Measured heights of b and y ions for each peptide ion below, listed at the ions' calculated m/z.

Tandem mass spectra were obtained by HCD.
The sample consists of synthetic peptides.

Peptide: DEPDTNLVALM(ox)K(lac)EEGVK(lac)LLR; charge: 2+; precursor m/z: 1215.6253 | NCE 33
[175.119, 419] (y1),
[288.203, 406] (y2),
[401.287, 335] (y3),
[601.403, 360] (y4),
[672.247, 160] (b6),
[757.493, 656] (y6),
[785.331, 312] (b7),
[884.400, 196] (b8),
[886.536, 194] (y7),
[1015.578, 452] (y8),
[1068.521, 130] (b10),
[1215.694, 914] (y9),
[1362.730, 508] (y10),
[1475.814, 512] (y11),
[1546.851, 999] (y12),
[1645.919, 365] (y13)

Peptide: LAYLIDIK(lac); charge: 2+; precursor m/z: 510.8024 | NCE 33
[185.128, 38] (b2),
[219.134, 999] (y1),
[332.218, 271] (y2),
[348.192, 107] (b3),
[461.276, 283] (b4),
[574.360, 23] (b5),
[689.387, 114] (b6),
[802.471, 24] (b7)

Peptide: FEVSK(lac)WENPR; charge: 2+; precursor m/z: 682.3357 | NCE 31
[175.119, 168] (y1),
[272.172, 302] (y2),
[277.118, 999] (b2),
[351.172, 28] (y5²⁺),
[376.187, 95] (b3),
[386.215, 180] (y3),
[451.230, 72] (y6²⁺),
[463.219, 32] (b4),
[494.746, 38] (y7²⁺),
[515.257, 208] (y4),
[544.280, 21] (y8²⁺),
[663.335, 27] (b5),
[701.337, 522] (y5),
[901.453, 206] (y6),
[978.457, 20] (b7),
[988.485, 580] (y7),
[1087.553, 425] (y8),
[1092.500, 1] (b8),
[1189.552, 3] (b9),
[1216.596, 66] (y9)